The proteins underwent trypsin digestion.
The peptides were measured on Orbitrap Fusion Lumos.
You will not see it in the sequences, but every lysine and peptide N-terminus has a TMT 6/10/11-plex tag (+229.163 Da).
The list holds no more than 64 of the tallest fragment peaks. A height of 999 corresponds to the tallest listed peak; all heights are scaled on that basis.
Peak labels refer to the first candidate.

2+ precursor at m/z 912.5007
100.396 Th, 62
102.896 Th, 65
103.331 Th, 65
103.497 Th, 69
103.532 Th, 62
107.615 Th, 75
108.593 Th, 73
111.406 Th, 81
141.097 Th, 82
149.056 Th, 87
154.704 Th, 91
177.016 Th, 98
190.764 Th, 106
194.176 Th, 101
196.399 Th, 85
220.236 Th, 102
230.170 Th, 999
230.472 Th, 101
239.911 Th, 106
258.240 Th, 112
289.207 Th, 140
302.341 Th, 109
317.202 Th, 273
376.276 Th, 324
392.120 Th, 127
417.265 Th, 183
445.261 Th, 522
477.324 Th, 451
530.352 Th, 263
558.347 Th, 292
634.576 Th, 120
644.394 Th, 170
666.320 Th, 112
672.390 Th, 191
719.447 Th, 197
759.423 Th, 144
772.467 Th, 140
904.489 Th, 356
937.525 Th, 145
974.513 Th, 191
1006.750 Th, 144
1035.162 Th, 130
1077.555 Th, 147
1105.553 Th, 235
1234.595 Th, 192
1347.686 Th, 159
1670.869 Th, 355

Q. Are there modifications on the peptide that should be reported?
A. No, none to report.

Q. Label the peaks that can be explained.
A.
376.28,y_1
477.32,y_2
719.45,y_4
937.53,y_6
317.20,b_1
445.26,b_2
558.35,b_3
672.39,b_4
759.42,b_5
974.51,b_7
1105.55,b_8
1234.60,b_9
1347.69,b_10
289.21,a_1
417.27,a_2
530.35,a_3
644.39,a_4
1077.56,a_8
230.17,intact tag

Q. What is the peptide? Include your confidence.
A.
  SQLNSQSMEITK (0.99)

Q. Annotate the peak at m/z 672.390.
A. mz=672.390; ion=b_4; description=the first 4 residues (SQLN), charge 1+

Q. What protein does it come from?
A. General vesicular transport factor p115 (USO1, A0A8C0RKH7), residues 811 to 822.

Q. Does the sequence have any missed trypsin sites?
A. Count: 0.

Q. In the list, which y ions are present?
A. y1, y2, y4 and y6.